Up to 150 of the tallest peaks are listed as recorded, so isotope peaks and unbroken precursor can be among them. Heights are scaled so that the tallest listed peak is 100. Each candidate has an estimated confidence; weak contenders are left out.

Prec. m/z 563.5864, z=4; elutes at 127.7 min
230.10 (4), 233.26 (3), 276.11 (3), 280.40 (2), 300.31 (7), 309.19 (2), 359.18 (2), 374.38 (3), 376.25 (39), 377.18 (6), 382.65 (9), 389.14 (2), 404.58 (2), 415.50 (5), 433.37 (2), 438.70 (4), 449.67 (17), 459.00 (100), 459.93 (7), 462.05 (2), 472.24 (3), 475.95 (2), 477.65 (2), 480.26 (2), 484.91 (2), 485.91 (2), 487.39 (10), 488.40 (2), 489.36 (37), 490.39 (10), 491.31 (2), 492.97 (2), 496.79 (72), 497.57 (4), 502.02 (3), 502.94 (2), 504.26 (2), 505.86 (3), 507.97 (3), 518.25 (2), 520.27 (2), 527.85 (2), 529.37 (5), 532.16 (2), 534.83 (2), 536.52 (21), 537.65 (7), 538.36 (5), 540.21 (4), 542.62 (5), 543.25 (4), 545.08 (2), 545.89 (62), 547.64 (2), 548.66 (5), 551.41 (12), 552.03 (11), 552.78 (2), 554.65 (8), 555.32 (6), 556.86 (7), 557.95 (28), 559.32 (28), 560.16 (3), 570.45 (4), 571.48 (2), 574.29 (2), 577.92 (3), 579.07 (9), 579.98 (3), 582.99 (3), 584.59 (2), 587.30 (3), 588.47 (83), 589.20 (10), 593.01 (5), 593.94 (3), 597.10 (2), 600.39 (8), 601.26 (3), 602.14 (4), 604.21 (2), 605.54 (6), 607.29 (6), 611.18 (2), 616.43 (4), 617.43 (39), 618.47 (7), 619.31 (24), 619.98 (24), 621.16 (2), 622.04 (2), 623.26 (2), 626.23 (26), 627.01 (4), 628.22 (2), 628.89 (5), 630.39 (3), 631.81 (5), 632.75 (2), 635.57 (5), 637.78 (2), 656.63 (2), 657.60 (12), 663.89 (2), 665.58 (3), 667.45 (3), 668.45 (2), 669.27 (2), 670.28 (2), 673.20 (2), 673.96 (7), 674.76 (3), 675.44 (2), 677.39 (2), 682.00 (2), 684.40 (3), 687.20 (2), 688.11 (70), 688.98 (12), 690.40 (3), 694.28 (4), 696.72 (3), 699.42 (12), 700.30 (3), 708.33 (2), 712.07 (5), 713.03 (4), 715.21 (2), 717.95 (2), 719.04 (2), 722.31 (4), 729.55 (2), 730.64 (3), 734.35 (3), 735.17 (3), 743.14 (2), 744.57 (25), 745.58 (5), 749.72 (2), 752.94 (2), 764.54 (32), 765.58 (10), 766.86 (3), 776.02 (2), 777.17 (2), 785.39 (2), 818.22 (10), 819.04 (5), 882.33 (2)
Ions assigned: 459.00 b7+++, 588.47 b10+++, 496.79 b8+++, 688.11 b7++, 545.89 b9+++, 617.43 y3, 376.25 y1, 489.36 y2, 764.54 y4, 626.23 b11+++, 744.57 b8++, 619.31 b6++, 765.58 y4 13C, 589.20 y7++, 490.39 y2 13C, 818.22 b9++, 618.47 y3 13C, 377.18 y1 13C
Best hit: (+229.16)-K(+229.16)LENMYHLFQLK(+229.16), probability 99%
Error: -0.1 ppm
Share of listed intensity explained: 54%
Cleavages seen: 7 of 11
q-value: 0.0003
From protein: Spectrin beta chain, erythrocytic (SPTB, P11277)
Location: 1685-1696
Order not fixed by the main ion series: K1-M5

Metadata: Organism: Homo sapiens. Protein digestion was performed with trypsin. Spectra were acquired by CID fragmentation; the instrument was Orbitrap Fusion. Fragment m/z values are accurate only to about 0.5.